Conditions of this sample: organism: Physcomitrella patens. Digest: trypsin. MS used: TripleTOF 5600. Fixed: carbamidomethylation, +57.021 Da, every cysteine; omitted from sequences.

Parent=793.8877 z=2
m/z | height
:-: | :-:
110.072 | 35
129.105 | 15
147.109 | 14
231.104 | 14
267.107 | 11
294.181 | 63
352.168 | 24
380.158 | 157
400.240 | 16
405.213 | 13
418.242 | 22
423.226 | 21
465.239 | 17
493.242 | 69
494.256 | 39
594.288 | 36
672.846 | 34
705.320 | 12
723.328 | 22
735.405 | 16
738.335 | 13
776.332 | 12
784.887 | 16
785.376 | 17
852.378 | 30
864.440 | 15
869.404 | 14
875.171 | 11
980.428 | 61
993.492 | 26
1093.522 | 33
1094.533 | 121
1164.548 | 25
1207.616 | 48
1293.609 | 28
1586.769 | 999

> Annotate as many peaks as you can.
y2 +FK 294.18, y3 +E 423.23, y4 +A 494.26, y6 +QI 735.41, y7 +E 864.44, y8 +E 993.49, y9 +T 1094.53, y10 +L 1207.62, y11 2+ +H 672.85, b3 +(ac)-AEH 380.16, b4 +L 493.24, b5 +T 594.29, b6 +E 723.33, b7 +E 852.38, b8 +Q 980.43, b9 +I 1093.52, b10 +A 1164.55, b11 +E 1293.61, y3-H2O 405.21, b6-H2O 705.32, a3 352.17, p-H2O 2+ 784.89, p-NH3 2+ 785.38, p 1586.77, internal-EH 267.11, Imm-H 110.07

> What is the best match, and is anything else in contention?
  (ac)-AEHLTEEQIAEFK (confidence 99%)

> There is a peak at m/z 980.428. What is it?
m/z 980.428 is assigned as b8, that is, the first 8 residues (AEHLTEEQ), charge 1+.

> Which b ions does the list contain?
b3, b4, b5, b6, b7, b8, b9, b10 and b11.